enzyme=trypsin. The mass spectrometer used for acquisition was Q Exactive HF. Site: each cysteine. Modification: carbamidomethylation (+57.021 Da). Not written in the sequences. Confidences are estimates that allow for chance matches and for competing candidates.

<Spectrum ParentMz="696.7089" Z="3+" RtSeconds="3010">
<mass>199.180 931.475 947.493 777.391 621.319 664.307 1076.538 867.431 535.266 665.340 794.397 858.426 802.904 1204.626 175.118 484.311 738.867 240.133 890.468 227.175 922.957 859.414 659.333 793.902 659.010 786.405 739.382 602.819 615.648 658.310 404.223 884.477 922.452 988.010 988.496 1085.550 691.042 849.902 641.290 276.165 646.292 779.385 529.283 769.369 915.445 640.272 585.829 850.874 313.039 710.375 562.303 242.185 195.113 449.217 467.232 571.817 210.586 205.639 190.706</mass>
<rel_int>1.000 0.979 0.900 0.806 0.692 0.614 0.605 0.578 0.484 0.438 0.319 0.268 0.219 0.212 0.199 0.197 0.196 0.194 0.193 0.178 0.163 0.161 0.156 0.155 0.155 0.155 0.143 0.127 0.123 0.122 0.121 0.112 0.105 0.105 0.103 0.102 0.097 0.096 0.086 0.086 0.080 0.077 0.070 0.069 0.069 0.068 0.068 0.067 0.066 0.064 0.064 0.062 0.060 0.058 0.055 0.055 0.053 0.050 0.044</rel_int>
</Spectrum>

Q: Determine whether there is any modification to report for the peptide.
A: No, none to report.

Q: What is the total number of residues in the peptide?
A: A total of 18 residues.

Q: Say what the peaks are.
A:
m/z 175.118: y(1)
m/z 276.165: y(2)
m/z 404.223: y(3)
m/z 535.266: y(4)
m/z 664.307: y(5)
m/z 777.391: y(6)
m/z 890.468: y(7)
m/z 947.493: y(8)
m/z 1076.538: y(9)
m/z 1204.626: y(10)
m/z 602.819: y(10)(2+)
m/z 710.375: y(12)(2+)
m/z 738.867: y(13)(2+)
m/z 802.904: y(14)(2+)
m/z 867.431: y(15)(2+)
m/z 931.475: y(16)(2+)
m/z 621.319: y(16)(3+)
m/z 988.010: y(17)(2+)
m/z 659.010: y(17)(3+)
m/z 227.175: b(2)
m/z 484.311: b(4)
m/z 884.477: b(8)
m/z 646.292: y(5)-18
m/z 793.902: y(14)-18(2+)
m/z 794.397: y(14)-17(2+)
m/z 858.426: y(15)-18(2+)
m/z 922.452: y(16)-18(2+)
m/z 922.957: y(16)-17(2+)
m/z 562.303: b(10)-18(2+)
m/z 199.180: a(2)
m/z 691.042: prec-17(3+)
m/z 242.185: internal-IK

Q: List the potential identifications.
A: LIKEQGSQKEGLLEMQTR (firm)